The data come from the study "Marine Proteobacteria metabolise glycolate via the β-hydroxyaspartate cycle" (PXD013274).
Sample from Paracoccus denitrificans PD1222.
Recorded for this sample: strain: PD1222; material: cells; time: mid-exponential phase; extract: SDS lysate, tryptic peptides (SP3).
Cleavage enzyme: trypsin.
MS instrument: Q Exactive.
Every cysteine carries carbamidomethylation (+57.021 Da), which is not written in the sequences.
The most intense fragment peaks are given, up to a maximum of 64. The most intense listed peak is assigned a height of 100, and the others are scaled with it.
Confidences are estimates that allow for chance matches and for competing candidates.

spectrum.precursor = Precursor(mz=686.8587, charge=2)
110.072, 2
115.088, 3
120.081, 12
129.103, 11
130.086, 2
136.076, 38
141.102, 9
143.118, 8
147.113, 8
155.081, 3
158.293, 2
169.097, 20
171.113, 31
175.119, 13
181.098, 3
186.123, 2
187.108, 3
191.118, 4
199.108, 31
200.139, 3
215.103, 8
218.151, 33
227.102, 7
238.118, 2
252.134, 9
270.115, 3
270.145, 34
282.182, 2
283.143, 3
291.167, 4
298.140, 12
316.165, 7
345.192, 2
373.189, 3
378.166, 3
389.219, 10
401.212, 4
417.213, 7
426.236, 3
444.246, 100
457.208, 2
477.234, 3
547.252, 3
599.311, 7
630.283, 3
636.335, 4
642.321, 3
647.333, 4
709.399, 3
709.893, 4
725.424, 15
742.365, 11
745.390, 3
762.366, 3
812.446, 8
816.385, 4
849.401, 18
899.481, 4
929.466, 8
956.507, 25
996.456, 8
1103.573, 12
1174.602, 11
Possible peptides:
1. TPAFGSSPAIPEAK	0.99
Mods: none | Elemental formula: C62H97N15O20 | Calculated mass: 1371.7034 Da | Matched intensity: 72% | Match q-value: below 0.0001 | Protein match: Putative L-sorbosone dehydrogenase (Pden_1949, A1B3E7) | Location: 26-39 | Precursor neutral mass: 1371.703 Da | Residues the ladder does not order: P8-A9, P11-E12
Ion assignments: 444.246 y4, 270.145 b3, 218.151 y2, 171.113 a2, 199.108 b2, 956.507 y10, 169.097 int. PA, 725.424 y7, 1103.573 y11, 298.140 int. PEA, 120.081 imm F, 129.103 y1-18, 1174.602 y12, 389.219 a4, 252.134 b3-18, 141.102 int. PA-28, 147.113 y1, 929.466 b10, 812.446 y8, 316.165 int. PAF, 417.213 b4, 227.102 int. PE, 899.481 y9, 816.385 b9, 636.335 y13^2+, 200.139 y2-18, 630.283 b7-18, 373.189 int. PAFG, 181.098 b2-18, 547.252 int. PAFGSS, 426.236 y4-18, 282.182 int. PAI, 130.086 y1-17